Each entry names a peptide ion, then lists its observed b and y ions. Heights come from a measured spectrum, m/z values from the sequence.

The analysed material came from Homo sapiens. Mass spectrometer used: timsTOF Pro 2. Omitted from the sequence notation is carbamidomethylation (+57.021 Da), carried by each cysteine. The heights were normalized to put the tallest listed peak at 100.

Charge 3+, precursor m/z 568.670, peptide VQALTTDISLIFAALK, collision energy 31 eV
228.134 : 64 <b2>
260.197 : 77 <y2>
299.171 : 63 <b3>
331.234 : 48 <y3>
402.271 : 43 <y4>
412.255 : 51 <b4>
513.303 : 36 <b5>
549.340 : 56 <y5>
596.353 : 100 <y11²⁺>
614.351 : 34 <b6>
662.424 : 48 <y6>
729.378 : 77 <b7>
775.508 : 41 <y7>
842.462 : 42 <b8>
862.540 : 42 <y8>
1090.651 : 31 <y10>
1155.662 : 7 <b11>

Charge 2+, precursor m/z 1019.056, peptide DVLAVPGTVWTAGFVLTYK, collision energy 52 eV
310.176 : 83 <y2>
328.187 : 92 <b3>
399.224 : 70 <b4>
411.224 : 77 <y3>
498.292 : 100 <b5>
623.376 : 63 <y5>
753.414 : 50 <b8>
770.445 : 40 <y6>
827.466 : 30 <y7>
898.503 : 36 <y8>
999.551 : 7 <y9>
1185.630 : 51 <y10>
1442.768 : 24 <y13>
1539.821 : 8 <y14>
1638.889 : 26 <y15>

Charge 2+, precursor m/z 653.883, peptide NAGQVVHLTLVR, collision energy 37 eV
243.109 : 75 <b3>
371.167 : 40 <b4>
387.271 : 70 <y3>
470.236 : 59 <b5>
488.319 : 32 <y4>
601.403 : 52 <y5>
706.363 : 44 <b7>
738.462 : 100 <y6>
819.447 : 78 <b8>
837.531 : 92 <y7>
920.495 : 48 <b9>
936.599 : 90 <y8>
1033.579 : 52 <b10>
1064.657 : 50 <y9>
1121.679 : 32 <y10>
1132.647 : 26 <b11>

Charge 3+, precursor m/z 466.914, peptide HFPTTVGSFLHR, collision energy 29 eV
285.135 : 67 <b2>
370.690 : 100 <b7²⁺>
425.262 : 40 <y3>
458.754 : 78 <y8²⁺>
483.235 : 6 <b4>
544.282 : 42 <b10²⁺>
572.330 : 36 <y4>
584.283 : 14 <b5>
659.362 : 14 <y5>
716.384 : 91 <y6>
815.452 : 22 <y7>
827.405 : 16 <b8>
916.500 : 50 <y8>
1017.548 : 31 <y9>

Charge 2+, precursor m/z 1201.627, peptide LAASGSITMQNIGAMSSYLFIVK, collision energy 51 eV
487.251 : 100 <b6>
506.334 : 72 <y4>
832.423 : 77 <b9>
956.545 : 10 <y8>
1074.525 : 21 <b11>
1087.586 : 9 <y9>
1187.609 : 56 <b12>
1215.644 : 56 <y11>
1570.830 : 43 <y14>

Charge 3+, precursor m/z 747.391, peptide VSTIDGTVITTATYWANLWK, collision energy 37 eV
516.266 : 88 <b5>
573.288 : 20 <b6>
631.356 : 100 <y5>
674.336 : 24 <b7>
783.919 : 9 <y13²⁺>
817.436 : 50 <y6>
980.499 : 79 <y7>
1081.547 : 48 <y8>

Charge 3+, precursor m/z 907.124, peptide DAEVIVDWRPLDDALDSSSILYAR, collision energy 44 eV
246.156 : 26 <y2>
316.114 : 67 <b3>
409.219 : 38 <y3>
415.182 : 82 <b4>
522.303 : 32 <y4>
528.266 : 45 <b5>
562.801 : 27 <y10²⁺>
591.301 : 33 <b10²⁺>
598.320 : 23 <y11²⁺>
627.335 : 19 <b6>
635.388 : 42 <y5>
647.843 : 36 <b11²⁺>
705.357 : 23 <b12²⁺>
722.420 : 48 <y6>
742.362 : 23 <b7>
798.389 : 37 <b14²⁺>
809.452 : 19 <y7>
818.415 : 61 <y15²⁺>
854.931 : 37 <b15²⁺>
896.465 : 31 <y16²⁺>
896.484 : 50 <y8>
912.444 : 27 <b16²⁺>
928.441 : 14 <b8>
989.505 : 55 <y17²⁺>
999.476 : 19 <b18²⁺>
1011.511 : 22 <y9>
1047.019 : 30 <y18²⁺>
1084.542 : 14 <b9>
1096.553 : 100 <y19²⁺>
1124.595 : 14 <y10>
1153.095 : 80 <y20²⁺>
1156.076 : 23 <b21²⁺>
1181.595 : 14 <b10>
1195.632 : 7 <y11>
1202.629 : 33 <y21²⁺>
1267.150 : 38 <y22²⁺>
1294.679 : 20 <b11>
1310.659 : 22 <y12>
1409.706 : 6 <b12>
1425.686 : 10 <y13>
1635.822 : 11 <y15>

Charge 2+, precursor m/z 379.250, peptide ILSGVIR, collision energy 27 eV
371.229 : 43 <b4>
387.271 : 36 <y3>
444.293 : 54 <y4>
531.325 : 61 <y5>
644.409 : 100 <y6>

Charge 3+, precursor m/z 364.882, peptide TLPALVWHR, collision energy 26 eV
215.139 : 29 <b2>
299.166 : 58 <y4²⁺>
312.178 : 42 <y2>
383.229 : 31 <b4>
439.753 : 37 <y7²⁺>
498.257 : 100 <y3>
597.326 : 91 <y4>
710.410 : 67 <y5>
781.447 : 73 <y6>
781.461 : 20 <b7>
878.500 : 18 <y7>

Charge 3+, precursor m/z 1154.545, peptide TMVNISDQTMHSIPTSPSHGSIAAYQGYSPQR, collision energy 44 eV
332.164 : 68 <b3>
446.207 : 43 <b4>
559.291 : 58 <b5>
650.326 : 55 <y5>
811.390 : 89 <y15²⁺>
998.469 : 36 <y8>
1002.482 : 62 <y19²⁺>
1032.978 : 51 <b19²⁺>
1069.506 : 31 <y9>
1102.540 : 57 <y21²⁺>
1161.546 : 13 <b22²⁺>
1171.070 : 62 <y22²⁺>
1232.583 : 100 <b24²⁺>
1314.115 : 7 <b25²⁺>
1406.655 : 35 <b27²⁺>
1408.656 : 47 <y26²⁺>
1452.172 : 53 <y27²⁺>
1458.672 : 49 <b13>